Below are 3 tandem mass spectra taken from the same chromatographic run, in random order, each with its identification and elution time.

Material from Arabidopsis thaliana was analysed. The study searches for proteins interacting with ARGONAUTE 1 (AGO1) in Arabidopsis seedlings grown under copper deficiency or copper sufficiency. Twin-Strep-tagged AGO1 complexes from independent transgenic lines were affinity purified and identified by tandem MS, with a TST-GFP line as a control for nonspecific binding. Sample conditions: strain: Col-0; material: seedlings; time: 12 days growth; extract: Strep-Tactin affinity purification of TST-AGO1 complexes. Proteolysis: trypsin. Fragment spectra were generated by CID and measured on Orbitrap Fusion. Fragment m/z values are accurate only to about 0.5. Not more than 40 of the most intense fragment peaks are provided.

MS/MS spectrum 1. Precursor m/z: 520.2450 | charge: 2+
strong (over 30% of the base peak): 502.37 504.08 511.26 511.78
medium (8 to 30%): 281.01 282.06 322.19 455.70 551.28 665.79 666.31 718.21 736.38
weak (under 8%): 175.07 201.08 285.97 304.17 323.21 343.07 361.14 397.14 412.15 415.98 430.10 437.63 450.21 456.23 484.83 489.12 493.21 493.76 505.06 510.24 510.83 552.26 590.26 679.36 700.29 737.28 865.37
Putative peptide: [+42.0106]-SSSGQTQFR - near certain, 99%
Matched peaks: {"175.07": "y1", "322.19": "y2", "343.07": "b4-H2O", "361.14": "b4", "450.21": "y3", "455.70": "y8++", "489.12": "b5", "511.26": "precursor-H2O++", "551.28": "y4", "552.26": "y4 13C", "590.26": "b6", "679.36": "y5", "700.29": "b7-H2O", "718.21": "b7", "736.38": "y6", "737.28": "y6 13C", "865.37": "b8"}
RT: 31.7 min

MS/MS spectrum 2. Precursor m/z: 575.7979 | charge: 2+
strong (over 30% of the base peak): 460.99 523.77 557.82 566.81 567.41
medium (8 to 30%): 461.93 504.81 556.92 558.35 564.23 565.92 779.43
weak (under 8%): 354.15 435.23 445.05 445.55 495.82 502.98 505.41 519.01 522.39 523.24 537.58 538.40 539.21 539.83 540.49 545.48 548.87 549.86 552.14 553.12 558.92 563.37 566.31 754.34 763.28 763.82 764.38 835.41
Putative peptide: AATQSQEFLR - near certain, 99%
Matched peaks: {"354.15": "b4-H2O", "435.23": "y3", "504.81": "y8++", "564.23": "y4", "566.81": "precursor-H2O++", "779.43": "y6"}
RT: 35.2 min

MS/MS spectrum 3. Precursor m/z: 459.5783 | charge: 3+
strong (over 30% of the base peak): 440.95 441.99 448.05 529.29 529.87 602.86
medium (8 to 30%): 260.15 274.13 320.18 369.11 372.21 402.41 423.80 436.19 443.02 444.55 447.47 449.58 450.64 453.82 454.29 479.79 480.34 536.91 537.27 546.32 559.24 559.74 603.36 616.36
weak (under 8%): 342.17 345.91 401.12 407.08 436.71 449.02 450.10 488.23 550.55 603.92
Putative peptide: DGFVRADQIDLK - near certain, 99%
Matched peaks: {"260.15": "y2", "320.18": "b3", "401.12": "b4-H2O", "453.82": "precursor-H2O+++", "479.79": "y8++", "488.23": "y4", "529.29": "y9++", "559.24": "b10++", "602.86": "y10++", "616.36": "y5"}
RT: 46.1 min